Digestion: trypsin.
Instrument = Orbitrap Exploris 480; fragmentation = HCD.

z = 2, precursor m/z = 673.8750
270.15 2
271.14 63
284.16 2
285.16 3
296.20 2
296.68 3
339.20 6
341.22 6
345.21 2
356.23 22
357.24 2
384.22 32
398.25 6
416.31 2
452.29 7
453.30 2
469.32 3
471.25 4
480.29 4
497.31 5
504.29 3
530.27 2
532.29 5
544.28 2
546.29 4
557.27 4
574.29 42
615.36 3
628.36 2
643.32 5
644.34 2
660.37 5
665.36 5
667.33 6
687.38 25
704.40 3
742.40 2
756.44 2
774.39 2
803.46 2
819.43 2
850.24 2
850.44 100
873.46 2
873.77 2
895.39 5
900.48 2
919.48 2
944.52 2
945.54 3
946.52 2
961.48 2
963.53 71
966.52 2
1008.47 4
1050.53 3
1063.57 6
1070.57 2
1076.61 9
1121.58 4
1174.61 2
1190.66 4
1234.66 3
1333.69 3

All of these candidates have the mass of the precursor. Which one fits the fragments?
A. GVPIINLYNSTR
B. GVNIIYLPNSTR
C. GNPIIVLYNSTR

B

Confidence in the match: very high
Fragment matches:
- y5, 574.29
- y6, 687.38
- y7, 850.44
- y8, 963.53
- y9, 1076.61
- y10, 1190.66
- b3, 271.14
- b4, 384.22
- b5, 497.31
- b6, 660.37
- y5-NH3, 557.27
- b5-NH3, 480.29
- a4, 356.23
- p-NH3^2+, 665.36
- internal NII, 341.22